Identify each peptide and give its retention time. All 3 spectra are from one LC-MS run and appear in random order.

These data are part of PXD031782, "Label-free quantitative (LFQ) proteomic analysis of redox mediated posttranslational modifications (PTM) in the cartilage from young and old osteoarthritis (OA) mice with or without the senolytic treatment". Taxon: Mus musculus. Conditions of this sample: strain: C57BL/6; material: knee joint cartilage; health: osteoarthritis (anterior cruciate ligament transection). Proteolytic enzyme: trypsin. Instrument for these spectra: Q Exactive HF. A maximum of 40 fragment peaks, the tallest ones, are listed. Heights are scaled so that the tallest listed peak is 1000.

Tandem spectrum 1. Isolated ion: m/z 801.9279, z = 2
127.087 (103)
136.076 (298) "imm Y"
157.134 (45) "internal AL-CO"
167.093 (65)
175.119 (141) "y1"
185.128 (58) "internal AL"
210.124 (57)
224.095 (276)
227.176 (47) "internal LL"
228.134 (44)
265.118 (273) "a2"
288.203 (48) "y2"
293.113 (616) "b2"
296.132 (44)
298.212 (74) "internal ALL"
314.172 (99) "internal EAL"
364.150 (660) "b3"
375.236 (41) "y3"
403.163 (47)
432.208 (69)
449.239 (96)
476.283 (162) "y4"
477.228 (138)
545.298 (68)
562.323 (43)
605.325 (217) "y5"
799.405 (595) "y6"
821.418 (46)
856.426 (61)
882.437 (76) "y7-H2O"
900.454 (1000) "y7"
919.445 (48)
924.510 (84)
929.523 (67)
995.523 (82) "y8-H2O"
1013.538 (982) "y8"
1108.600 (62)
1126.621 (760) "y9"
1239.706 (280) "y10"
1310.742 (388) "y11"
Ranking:
* YEALLLTH(+57.02)ETSIR (very likely, 90%)
Recorded at 35.4 min

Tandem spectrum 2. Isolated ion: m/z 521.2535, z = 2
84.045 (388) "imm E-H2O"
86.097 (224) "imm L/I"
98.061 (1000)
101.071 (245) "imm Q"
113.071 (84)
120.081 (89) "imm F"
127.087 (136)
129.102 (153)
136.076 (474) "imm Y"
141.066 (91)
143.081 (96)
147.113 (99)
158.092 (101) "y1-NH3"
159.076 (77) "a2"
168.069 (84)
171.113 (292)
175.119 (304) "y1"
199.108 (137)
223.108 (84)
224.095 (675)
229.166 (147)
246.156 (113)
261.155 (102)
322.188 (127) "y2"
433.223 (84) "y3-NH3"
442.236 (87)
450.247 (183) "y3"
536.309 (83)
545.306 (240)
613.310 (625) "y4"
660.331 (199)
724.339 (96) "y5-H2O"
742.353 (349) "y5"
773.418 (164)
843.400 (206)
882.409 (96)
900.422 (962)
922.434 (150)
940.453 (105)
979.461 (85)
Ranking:
* EGLEYQFR (near certain, 99%)
Recorded at 23.4 min

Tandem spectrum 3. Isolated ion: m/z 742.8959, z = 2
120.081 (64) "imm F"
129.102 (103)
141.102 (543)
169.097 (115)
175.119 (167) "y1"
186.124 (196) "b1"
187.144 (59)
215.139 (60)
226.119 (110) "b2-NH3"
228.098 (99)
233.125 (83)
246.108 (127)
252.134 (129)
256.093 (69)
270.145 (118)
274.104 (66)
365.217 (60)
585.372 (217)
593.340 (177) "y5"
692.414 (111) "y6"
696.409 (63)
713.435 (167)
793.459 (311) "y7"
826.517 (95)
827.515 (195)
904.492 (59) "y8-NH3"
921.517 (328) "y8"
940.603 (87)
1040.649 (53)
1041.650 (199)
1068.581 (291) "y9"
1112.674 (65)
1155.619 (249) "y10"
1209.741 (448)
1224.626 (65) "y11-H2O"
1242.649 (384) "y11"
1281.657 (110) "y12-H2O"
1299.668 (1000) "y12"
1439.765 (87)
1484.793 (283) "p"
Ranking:
* (+57.02)-KGSSFQTVSALFR (very likely, 90%)
Recorded at 40.4 min